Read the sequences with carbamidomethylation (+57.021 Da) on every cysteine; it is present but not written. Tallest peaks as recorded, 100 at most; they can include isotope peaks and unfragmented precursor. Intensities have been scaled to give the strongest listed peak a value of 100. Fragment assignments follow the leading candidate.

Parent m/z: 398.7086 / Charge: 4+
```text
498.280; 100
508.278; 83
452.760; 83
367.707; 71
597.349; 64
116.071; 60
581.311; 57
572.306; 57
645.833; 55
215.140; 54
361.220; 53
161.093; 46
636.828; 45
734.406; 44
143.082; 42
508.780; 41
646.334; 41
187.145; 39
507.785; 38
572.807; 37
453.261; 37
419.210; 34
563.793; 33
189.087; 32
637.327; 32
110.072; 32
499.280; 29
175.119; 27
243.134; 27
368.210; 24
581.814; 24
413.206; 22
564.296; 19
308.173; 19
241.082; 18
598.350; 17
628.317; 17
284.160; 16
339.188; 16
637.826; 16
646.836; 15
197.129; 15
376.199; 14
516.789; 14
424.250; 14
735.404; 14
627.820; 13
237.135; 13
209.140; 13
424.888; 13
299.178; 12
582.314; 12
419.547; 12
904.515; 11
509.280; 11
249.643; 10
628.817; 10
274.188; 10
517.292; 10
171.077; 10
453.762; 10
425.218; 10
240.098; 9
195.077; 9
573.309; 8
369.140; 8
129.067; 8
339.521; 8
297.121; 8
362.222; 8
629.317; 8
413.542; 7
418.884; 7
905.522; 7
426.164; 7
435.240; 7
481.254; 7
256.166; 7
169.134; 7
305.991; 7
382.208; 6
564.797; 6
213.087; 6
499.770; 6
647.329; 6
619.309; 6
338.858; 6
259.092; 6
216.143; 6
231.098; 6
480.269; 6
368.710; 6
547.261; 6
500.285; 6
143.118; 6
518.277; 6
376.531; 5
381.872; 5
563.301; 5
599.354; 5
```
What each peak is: y1 +R (175.119); y2 +V (274.188); y3 +S (361.220); y4 +H (498.280); y4 2+ (249.643); y5 +V (597.349); y5 2+ (299.178); y6 +H (734.406); y6 2+ (367.707); y7 2+ +L (424.250); y8 +G (904.515); y8 2+ (452.760); y9 2+ +Q (516.789); y10 2+ +E (581.311); y11 2+ +E (645.833); b2 +ST (189.087); y4-H2O (480.269); y4-NH3 (481.254); y9-H2O 2+ (507.785); y9-NH3 2+ (508.278); y10-H2O 2+ (572.306); y11-H2O 2+ (636.828); b2-H2O (171.077); b3-H2O (284.160); b4-H2O (413.206); a2 (161.093); internal TL-CO (187.145); internal TL-H2O (197.129); internal HV-CO (209.140); internal TL (215.140); internal EE-CO (231.098); internal HV (237.135); internal EE-H2O (241.082); internal LE (243.134); internal EE (259.092); internal GLH (308.173); imm H (110.072); internal TL isotope (216.143); y3 isotope (362.222); y6 2+ isotope (368.210); y6 2+ 2nd isotope (368.710); y8 2+ isotope (453.261); y8 2+ 2nd isotope (453.762); y4 isotope (499.280); y4 2nd isotope (500.285); y9-NH3 2+ isotope (508.780); y9-NH3 2+ 2nd isotope (509.280); y9 2+ isotope (517.292); y10-H2O 2+ isotope (572.807); y10-H2O 2+ 2nd isotope (573.309); y10 2+ isotope (581.814); y10 2+ 2nd isotope (582.314); y5 isotope (598.350); y5 2nd isotope (599.354); y11-H2O 2+ isotope (637.327); y11-H2O 2+ 2nd isotope (637.826); y11 2+ isotope (646.334); y11 2+ 2nd isotope (646.836); y6 isotope (735.404); y8 isotope (905.522)
Best match: STLEEQGLHVHSVR
Est. probability: 0.99
Mods: none
Formula: C67H110N22O23
Monoisotopic mass: 1590.8114 Da
Share of listed intensity explained: 78%
Backbone bonds with an ion: 12 of 13
From protein: Terminal nucleotidyltransferase 5B (TENT5B, Q96A09)
Observed mass: 1590.805 Da
Stretches of unproven order: S1-T2

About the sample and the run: Material from Homo sapiens was analysed. For digestion, trypsin was used. Fragmentation = HCD.